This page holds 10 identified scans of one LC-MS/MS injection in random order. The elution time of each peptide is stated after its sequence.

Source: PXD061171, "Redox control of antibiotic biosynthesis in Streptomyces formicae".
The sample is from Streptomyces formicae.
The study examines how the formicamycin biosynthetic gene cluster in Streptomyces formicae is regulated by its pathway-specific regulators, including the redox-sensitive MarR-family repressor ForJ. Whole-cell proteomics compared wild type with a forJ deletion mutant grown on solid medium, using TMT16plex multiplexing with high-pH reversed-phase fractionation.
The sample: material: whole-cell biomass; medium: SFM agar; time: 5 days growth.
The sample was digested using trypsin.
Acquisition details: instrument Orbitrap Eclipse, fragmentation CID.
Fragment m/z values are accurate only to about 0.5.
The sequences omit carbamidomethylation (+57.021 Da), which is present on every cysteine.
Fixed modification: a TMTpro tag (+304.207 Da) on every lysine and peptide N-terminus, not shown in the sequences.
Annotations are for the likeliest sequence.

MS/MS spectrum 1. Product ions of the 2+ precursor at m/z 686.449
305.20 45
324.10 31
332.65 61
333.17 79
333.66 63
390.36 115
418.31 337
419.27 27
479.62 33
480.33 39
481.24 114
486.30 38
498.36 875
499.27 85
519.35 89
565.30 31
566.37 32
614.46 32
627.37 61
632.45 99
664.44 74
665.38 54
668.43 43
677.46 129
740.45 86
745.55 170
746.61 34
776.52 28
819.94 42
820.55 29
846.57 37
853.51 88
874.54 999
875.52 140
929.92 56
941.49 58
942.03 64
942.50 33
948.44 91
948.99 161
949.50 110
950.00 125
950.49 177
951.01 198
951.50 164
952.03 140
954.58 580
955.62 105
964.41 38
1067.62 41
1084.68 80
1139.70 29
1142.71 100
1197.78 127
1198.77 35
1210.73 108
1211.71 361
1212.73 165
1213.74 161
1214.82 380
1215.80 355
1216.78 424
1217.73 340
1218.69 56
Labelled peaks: 874.54 [b5]; 498.36 [y4]; 954.58 [y8]; 418.31 [b1]; 745.55 [b4]; 875.52 [b5 13C]; 677.46 [parent-18^2+]; 1197.78 [b8]; 390.36 [a1]; 481.24 [y4-17]; 955.62 [y8 13C]; 632.45 [b3]; 519.35 [b2]; 853.51 [y7]; 740.45 [y6]; 499.27 [y4 13C]; 1084.68 [b7]; 627.37 [y5]; 480.33 [y4-18]; 846.57 [a5]; 1198.77 [b8 13C]; 746.61 [b4 13C]; 614.46 [b3-18]; 419.27 [b1 13C]
Hits:
1) ITLLEPLLR, 99%
Retention time: 99.7 min

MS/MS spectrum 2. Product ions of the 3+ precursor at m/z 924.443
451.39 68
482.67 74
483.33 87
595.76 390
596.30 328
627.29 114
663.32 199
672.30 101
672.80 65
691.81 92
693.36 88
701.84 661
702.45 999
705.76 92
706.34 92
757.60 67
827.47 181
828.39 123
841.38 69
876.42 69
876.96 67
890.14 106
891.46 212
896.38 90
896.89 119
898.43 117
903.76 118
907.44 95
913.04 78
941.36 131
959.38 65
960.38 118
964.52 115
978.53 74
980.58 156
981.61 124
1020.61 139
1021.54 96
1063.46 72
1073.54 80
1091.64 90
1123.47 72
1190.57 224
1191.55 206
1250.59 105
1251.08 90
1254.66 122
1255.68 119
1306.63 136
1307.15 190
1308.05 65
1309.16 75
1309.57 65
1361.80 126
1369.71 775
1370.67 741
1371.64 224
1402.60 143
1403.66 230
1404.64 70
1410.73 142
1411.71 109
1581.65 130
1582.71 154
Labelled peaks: 1369.71 [b9]; 1370.67 [b9 13C]; 701.84 [y12^2+]; 595.76 [y10^2+]; 1190.57 [y10]; 891.46 [b5]; 1191.55 [y10 13C]; 663.32 [b3]; 827.47 [y7]; 1582.71 [b11 13C]; 1402.60 [y12]; 941.36 [y16^2+]; 1581.65 [b11]; 828.39 [y7 13C]; 1254.66 [b8]; 960.38 [b6-18]; 964.52 [y8]; 627.29 [y5]; 1091.64 [b7]; 482.67 [y8^2+]; 978.53 [b6]; 1123.47 [b17^2+]
Hits:
1) GWDLDSLYDPDPEHSLTTYSR, 99%
Retention time: 86.3 min

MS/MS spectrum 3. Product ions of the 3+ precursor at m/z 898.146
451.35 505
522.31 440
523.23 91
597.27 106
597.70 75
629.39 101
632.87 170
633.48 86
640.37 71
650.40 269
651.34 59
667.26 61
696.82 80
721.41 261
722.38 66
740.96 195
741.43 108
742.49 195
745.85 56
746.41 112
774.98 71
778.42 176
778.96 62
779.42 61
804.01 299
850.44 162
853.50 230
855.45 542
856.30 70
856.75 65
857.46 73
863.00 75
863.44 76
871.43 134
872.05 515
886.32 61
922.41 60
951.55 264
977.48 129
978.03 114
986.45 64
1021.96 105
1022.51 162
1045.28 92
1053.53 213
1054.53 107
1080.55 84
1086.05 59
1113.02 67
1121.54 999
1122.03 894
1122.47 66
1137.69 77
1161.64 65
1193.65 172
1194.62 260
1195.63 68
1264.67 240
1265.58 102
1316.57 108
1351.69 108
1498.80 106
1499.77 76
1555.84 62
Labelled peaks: 1121.54 [b18^2+]; 855.45 [b5]; 451.35 [y1]; 522.31 [y2]; 650.40 [y3]; 951.55 [y6]; 721.41 [y4]; 1194.62 [y8]; 1264.67 [b9]; 740.96 [b11-18^2+]; 778.42 [b12^2+]; 1193.65 [b8]; 632.87 [b9^2+]; 850.44 [y5]; 871.43 [b13^2+ or y13^2+]; 977.48 [b15-18^2+]; 1351.69 [b10]; 1498.80 [b11]; 1021.96 [b16^2+]; 1265.58 [b9 13C]; 523.23 [y2 13C]; 1080.55 [b7]; 1137.69 [y7]; 640.37 [b3]; 856.30 [b5 13C]; 1195.63 [y8 13C]; 722.38 [y4 13C]; 986.45 [b15^2+]; 1555.84 [b12]; 667.26 [b10-18^2+]; 922.41 [b14^2+]; 1086.05 [b17^2+]; 651.34 [y3 13C]
Hits:
1) ATYSQPQIASFGWTEAQAK, 99%
Retention time: 80.7 min

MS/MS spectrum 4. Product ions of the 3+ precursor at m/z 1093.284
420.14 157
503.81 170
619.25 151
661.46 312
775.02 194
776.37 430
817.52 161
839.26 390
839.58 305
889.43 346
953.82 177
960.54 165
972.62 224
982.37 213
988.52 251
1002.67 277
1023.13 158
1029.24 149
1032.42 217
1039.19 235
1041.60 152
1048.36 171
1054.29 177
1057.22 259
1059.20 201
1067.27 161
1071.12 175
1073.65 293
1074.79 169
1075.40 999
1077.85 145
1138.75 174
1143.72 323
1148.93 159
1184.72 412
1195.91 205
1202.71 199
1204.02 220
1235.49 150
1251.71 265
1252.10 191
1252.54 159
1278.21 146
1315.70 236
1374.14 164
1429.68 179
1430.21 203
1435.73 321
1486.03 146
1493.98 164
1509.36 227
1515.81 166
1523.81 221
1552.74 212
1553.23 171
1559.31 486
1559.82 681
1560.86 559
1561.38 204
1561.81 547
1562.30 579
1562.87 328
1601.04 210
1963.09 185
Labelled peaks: 776.37 [b4]; 1184.72 [b8-18]; 839.26 [y12^2+]; 889.43 [b5]; 1435.73 [y10]; 661.46 [b3]; 1002.67 [b6]; 1251.71 [y20^2+]; 988.52 [y6-17]; 1315.70 [b9]; 982.37 [y15^2+]; 1552.74 [b23^2+]; 1430.21 [y23^2+]; 1202.71 [b8]; 775.02 [y11^2+]; 1963.09 [y15]; 953.82 [y14^2+ or y23^3+]; 1138.75 [y18^2+]; 420.14 [b1]
Hits:
1) DLQDIISILGIDELGEEDKLVVSR, 99%
Retention time: 110.5 min

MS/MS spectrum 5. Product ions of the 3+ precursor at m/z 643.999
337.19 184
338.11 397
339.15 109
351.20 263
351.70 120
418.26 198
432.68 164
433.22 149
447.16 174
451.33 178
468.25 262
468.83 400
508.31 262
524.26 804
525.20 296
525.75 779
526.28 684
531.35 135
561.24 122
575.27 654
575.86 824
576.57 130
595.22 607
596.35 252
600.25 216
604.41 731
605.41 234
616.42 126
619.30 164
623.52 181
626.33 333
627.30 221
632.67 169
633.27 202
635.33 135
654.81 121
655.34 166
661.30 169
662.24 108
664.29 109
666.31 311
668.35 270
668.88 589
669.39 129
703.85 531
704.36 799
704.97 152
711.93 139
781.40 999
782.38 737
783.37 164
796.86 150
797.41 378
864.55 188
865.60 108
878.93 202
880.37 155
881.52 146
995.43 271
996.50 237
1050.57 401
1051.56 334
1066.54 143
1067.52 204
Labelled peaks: 781.40 [y6]; 524.26 [y3]; 704.36 [b10^2+]; 525.75 [b6^2+]; 604.41 [b2]; 575.27 [b7^2+]; 595.22 [y4]; 1050.57 [b6]; 338.11 [y2]; 1051.56 [b6 13C]; 666.31 [y5]; 525.20 [y3 13C]; 995.43 [y8]; 668.35 [b9^2+]; 596.35 [y4 13C]; 605.41 [b2 13C]; 633.27 [b8^2+]; 878.93 [b12^2+]; 418.26 [b1]; 864.55 [b4]; 880.37 [y7]; 796.86 [b11^2+]; 1066.54 [y9]; 664.29 [y11^2+]; 865.60 [b4 13C]
Hits:
1) IWPYADVDAAWYR, 99%
Retention time: 95.9 min

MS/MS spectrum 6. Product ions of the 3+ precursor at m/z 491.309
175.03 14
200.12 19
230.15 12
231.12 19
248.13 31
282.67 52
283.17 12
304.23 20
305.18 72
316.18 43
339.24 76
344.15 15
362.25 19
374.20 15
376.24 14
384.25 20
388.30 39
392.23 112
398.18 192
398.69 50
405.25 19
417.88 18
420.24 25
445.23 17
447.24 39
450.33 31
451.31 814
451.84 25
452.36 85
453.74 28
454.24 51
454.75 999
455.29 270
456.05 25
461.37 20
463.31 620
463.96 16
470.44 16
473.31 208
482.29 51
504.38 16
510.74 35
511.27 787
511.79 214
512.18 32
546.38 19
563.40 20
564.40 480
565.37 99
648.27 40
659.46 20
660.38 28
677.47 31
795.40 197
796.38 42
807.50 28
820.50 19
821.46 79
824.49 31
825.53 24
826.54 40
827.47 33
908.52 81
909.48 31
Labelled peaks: 454.75 [b7^2+]; 451.31 [y1]; 511.27 [b8^2+]; 564.40 [y2]; 795.40 [b6]; 398.18 [b6^2+]; 565.37 [y2 13C]; 908.52 [b7]; 339.24 [y3^2+]; 282.67 [y2^2+]; 796.38 [b6 13C]; 648.27 [b5]; 677.47 [y3]; 824.49 [y4]; 909.48 [b7 13C]; 807.50 [y4-17]
Hits:
1) AGASGFLLK, 85%
Retention time: 74.7 min

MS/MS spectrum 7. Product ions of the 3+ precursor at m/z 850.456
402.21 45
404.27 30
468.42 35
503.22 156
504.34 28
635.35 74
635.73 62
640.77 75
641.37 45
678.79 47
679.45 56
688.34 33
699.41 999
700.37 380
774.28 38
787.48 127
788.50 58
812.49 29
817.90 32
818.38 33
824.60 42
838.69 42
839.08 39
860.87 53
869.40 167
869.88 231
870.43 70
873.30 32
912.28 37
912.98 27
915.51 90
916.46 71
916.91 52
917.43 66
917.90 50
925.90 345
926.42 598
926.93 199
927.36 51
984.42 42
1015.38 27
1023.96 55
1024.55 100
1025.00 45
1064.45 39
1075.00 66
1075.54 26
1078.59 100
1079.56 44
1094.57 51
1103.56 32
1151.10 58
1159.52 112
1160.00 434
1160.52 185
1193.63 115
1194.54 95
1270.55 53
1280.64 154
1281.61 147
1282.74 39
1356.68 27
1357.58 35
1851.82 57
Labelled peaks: 699.41 [y7]; 926.42 [b15^2+]; 1160.00 [b20^2+]; 700.37 [y7 13C]; 869.88 [b14^2+]; 503.22 [y5]; 1280.64 [b9]; 1281.61 [b9 13C]; 787.48 [b5]; 1193.63 [b8]; 1078.59 [b7]; 1194.54 [b8 13C]; 915.51 [b6]; 635.35 [y13^2+]; 788.50 [b5 13C]; 1023.96 [b17^2+]; 916.91 [b15-18^2+]; 678.79 [y14^2+]; 402.21 [y4]; 1079.56 [b7 13C]; 984.42 [y10]; 688.34 [b4]; 818.38 [y16^2+]; 404.27 [b1]; 812.49 [y8]; 504.34 [y5 13C]; 1356.68 [y14]
Hits:
1) VINGVQYDSPTSDGLPVTGIGR, 99%
Retention time: 77.4 min

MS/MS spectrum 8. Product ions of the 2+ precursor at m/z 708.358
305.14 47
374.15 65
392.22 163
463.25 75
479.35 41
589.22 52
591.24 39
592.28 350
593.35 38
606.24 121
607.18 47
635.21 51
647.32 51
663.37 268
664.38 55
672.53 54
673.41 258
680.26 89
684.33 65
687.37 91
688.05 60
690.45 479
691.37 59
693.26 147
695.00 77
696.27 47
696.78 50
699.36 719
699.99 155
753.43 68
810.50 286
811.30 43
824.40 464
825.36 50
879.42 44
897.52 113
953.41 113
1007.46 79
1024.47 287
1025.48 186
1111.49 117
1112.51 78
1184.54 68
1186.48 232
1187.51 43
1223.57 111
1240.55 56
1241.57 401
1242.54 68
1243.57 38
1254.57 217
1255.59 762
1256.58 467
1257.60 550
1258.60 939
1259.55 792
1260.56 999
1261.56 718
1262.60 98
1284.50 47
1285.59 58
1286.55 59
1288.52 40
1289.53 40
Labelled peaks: 699.36 [parent-18^2+]; 824.40 [y7]; 1241.57 [b9]; 592.28 [b3]; 1024.47 [y9]; 810.50 [b5]; 663.37 [b4]; 392.22 [b1]; 606.24 [y5]; 953.41 [y8]; 897.52 [b6]; 1223.57 [b9-18]; 1112.51 [b8]; 463.25 [b2]; 753.43 [y6]; 1242.54 [b9 13C]; 374.15 [y3-17]; 664.38 [b4 13C]; 589.22 [y5-17]; 825.36 [y7 13C]; 607.18 [y5 13C]; 879.42 [b6-18]; 811.30 [b5 13C]; 593.35 [b3 13C]
Hits:
1) SAEAFSQSER, 99%
Retention time: 42.4 min

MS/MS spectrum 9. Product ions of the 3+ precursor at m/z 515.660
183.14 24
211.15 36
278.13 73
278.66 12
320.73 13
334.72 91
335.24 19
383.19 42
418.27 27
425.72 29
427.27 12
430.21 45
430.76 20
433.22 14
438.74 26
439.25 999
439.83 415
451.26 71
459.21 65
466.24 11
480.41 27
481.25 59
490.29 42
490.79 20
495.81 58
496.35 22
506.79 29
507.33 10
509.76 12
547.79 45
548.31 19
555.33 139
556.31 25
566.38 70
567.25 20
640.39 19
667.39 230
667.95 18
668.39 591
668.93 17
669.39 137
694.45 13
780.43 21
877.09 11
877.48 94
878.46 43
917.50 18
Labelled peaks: 439.25 [y5^2+]; 668.39 [b3]; 667.39 [y3]; 555.33 [b2]; 877.48 [y5]; 334.72 [b3^2+]; 278.13 [b2^2+]; 451.26 [y1]; 566.38 [y2]; 481.25 [b6-18^2+]; 495.81 [y6^2+]; 547.79 [b7^2+]; 383.19 [b4^2+]; 490.29 [b6^2+]; 418.27 [b1]; 556.31 [b2 13C]; 780.43 [y4]; 567.25 [y2 13C]
Hits:
1) LHIPITDK, 99%
Retention time: 69.3 min

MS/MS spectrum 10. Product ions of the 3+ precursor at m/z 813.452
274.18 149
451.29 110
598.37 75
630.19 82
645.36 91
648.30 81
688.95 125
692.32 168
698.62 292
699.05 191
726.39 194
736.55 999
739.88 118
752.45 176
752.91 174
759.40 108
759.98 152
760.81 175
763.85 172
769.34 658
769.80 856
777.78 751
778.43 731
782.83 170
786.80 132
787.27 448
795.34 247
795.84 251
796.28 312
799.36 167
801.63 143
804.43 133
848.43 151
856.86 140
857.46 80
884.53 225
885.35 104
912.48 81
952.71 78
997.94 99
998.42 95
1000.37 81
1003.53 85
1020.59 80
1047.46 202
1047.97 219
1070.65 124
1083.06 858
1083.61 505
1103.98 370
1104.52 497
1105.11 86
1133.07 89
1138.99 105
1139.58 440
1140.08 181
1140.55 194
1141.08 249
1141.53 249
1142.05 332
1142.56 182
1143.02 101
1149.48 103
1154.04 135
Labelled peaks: 1083.06 [b13^2+]; 796.28 [y11^2+]; 726.39 [y6-18]; 848.43 [b4]; 274.18 [y2]; 1149.48 [b7]; 645.36 [y8^2+]; 1133.07 [b14^2+]; 912.48 [b10^2+]; 1020.59 [b6]; 857.46 [y7]; 598.37 [y5-17]
Hits:
1) EWIDGDEKIEIIDVR, 99%
Retention time: 84.7 min